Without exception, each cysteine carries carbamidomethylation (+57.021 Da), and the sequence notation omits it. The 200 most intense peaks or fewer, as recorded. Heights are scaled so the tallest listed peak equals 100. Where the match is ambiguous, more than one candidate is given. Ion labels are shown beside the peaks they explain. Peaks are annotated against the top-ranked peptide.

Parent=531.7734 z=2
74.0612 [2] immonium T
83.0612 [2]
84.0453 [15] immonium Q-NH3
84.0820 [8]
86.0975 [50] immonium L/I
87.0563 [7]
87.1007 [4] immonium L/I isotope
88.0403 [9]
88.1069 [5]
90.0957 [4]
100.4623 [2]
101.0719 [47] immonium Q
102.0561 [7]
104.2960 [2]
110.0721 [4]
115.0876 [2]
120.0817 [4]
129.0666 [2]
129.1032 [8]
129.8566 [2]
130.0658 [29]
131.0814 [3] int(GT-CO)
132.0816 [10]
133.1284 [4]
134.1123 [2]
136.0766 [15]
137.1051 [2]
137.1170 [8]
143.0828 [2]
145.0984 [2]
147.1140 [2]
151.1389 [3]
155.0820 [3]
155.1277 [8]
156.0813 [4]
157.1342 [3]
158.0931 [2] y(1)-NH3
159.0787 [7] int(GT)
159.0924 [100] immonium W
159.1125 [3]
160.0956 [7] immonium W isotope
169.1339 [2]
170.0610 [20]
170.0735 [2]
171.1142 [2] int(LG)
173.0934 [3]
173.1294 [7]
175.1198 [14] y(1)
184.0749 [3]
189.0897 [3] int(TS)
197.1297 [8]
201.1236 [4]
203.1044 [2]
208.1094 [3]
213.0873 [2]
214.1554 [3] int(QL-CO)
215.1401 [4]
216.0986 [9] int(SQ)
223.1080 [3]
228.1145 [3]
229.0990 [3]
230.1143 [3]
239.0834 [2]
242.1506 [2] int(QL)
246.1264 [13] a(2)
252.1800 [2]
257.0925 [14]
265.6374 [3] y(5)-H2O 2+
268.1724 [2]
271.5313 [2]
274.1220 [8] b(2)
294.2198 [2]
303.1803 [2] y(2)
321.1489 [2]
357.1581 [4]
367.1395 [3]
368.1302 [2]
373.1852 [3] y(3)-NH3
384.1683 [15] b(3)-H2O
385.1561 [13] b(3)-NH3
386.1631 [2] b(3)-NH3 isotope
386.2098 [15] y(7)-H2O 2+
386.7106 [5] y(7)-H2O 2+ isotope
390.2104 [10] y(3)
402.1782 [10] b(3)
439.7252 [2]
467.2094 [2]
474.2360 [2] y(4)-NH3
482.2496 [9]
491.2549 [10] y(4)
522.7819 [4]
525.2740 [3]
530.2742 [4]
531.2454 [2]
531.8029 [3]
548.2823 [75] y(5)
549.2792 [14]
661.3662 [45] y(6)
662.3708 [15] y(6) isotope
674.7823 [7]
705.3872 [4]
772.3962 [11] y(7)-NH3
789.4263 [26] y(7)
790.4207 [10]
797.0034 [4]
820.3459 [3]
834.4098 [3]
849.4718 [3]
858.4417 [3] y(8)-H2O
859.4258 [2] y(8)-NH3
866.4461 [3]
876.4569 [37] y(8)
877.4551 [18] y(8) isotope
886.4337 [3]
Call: WSQLGTSQR
Conf.: almost certain, 99%
Next best: none
Monoisotopic mass: 1061.5254 Da
Precursor error: +6.4 ppm
Share of listed intensity explained: 63%
Bonds covered: 8 of 8
Source protein: Sentrin-specific protease 3 (SENP3, Q9H4L4)
Precursor neutral mass: 1061.532 Da
Residues the ladder does not order: none

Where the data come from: Material from Homo sapiens was analysed. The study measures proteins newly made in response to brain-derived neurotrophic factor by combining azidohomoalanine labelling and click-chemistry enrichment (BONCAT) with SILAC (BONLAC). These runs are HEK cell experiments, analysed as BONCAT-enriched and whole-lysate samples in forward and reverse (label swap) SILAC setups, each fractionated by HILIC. Sample conditions: material: cultured cells; fraction: HILIC fraction 10. The proteins had been digested by trypsin. The fragments were produced by HCD.